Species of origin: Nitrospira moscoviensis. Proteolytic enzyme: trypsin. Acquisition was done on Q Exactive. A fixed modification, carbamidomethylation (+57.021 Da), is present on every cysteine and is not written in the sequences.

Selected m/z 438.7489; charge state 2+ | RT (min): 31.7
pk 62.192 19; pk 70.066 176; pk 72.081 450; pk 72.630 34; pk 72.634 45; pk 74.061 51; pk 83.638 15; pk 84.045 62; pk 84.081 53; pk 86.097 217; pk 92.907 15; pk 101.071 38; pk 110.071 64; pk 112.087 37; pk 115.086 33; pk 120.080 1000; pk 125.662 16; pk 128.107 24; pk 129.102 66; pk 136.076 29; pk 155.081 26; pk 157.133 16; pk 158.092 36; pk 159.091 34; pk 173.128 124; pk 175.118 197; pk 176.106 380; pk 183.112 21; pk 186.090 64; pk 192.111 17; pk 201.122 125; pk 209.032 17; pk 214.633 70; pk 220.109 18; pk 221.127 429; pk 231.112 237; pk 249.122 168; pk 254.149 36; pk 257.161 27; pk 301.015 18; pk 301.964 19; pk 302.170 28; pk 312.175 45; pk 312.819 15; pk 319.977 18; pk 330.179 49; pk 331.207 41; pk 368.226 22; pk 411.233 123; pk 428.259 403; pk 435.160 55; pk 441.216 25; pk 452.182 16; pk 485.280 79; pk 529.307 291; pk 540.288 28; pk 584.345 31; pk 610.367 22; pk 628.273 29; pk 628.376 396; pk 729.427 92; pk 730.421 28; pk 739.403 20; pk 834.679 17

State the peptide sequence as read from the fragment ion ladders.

The precursor is at m/z 438.7489, its charge is 2+, and its neutral mass is 875.483 Da.

y series, C-terminal end first, starting from the mass of water plus a proton (19.018):
y1 175.118: +156.100 = R
y? 331.207: +156.089 = tentatively R, or G + V, order unknown
y? 428.259: +97.052 = P
y? 529.307: +101.048 = T
y? 628.376: +99.069 = V
y? 729.427: +101.051 = T
Difference between MH+ and the last y ion: 147.06 = F

These singly charged ions give only part of the sequence: FTVTP[gap 156.089]R.

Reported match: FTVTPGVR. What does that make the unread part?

156.089 Da is GV, whose residues add up to 156.090.
The peptide's calculated mass is 875.487 Da.

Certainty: 99%
Annotation: 70.066 -> imm P; 72.081 -> imm V; 74.061 -> imm T; 112.087 -> imm R-NH3; 120.080 -> imm F; 155.081 -> internal PG; 158.092 -> y1-NH3; 173.128 -> internal TV-CO; 175.118 -> y1; 183.112 -> internal TV-H2O; 201.122 -> internal TV; 214.633 -> y4++; 221.127 -> a2; 231.112 -> b2-H2O; 249.122 -> b2; 254.149 -> internal PGV; 257.161 -> y2-NH3; 302.170 -> internal TVT; 330.179 -> b3-H2O; 331.207 -> y3; 411.233 -> y4-NH3; 428.259 -> y4; 529.307 -> y5; 610.367 -> y6-H2O; 628.376 -> y6; 729.427 -> y7